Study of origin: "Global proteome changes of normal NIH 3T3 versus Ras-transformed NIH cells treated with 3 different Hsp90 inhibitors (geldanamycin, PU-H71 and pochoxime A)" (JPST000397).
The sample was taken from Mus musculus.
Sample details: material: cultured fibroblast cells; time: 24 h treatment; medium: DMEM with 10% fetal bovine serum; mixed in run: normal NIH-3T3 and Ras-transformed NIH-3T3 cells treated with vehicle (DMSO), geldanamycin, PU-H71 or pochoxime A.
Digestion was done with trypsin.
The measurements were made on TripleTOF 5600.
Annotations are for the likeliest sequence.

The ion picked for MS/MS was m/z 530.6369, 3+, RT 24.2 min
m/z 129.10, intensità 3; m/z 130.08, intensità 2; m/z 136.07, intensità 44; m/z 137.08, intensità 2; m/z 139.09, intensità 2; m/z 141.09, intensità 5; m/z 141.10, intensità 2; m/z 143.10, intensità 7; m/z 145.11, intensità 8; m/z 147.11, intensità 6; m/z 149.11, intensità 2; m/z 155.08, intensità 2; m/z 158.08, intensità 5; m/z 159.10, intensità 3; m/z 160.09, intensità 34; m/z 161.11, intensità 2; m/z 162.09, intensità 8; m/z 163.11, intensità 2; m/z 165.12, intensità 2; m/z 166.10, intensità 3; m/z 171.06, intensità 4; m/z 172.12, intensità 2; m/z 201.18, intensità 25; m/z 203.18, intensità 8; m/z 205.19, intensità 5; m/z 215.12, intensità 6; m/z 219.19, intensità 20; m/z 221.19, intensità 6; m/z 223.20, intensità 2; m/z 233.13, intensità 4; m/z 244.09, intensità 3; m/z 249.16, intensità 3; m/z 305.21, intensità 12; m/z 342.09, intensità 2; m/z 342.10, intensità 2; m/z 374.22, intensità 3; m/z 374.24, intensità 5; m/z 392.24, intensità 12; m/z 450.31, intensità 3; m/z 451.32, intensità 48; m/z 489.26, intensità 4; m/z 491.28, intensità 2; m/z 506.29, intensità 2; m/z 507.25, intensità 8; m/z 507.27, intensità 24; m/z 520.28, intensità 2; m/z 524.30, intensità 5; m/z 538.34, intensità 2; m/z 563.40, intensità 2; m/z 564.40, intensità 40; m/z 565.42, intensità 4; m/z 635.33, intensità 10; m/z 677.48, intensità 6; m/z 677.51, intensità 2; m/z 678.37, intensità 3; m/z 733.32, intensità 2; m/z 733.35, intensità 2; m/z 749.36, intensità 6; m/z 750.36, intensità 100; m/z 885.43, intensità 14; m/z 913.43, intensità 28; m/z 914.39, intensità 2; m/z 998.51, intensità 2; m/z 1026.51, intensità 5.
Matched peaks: 451.32 -> y1, 564.40 -> y2, 677.48 -> y3, 392.24 -> b1, 507.27 -> b2, 635.33 -> b3, 750.36 -> b4, 913.43 -> b5, 1026.51 -> b6, 489.26 -> b2-H2O, 733.32 -> b4-NH3, 885.43 -> a5, 998.51 -> a6, 244.09 -> int. DQ, 136.07 -> imm(Y), 305.21 -> intact tag
Sequence: [iTRAQ8plex]-SDQDYILK[iTRAQ8plex]
Reliability: 99%
Other candidates: n/a
PTMs: an iTRAQ 8-plex tag on the N-terminus and an iTRAQ 8-plex tag on K8 | Molecular formula: C57[13C]14H116N16[15N]2O22 | Theoretical neutral mass: 1588.8922 Da | Mass error: -2.1 ppm | Intensity explained: 60% | Cleavages seen: 7 of 7 | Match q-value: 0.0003 | Protein match: Proliferation-associated protein 2G4 (Pa2g4, P50580) | Protein positions: 94-101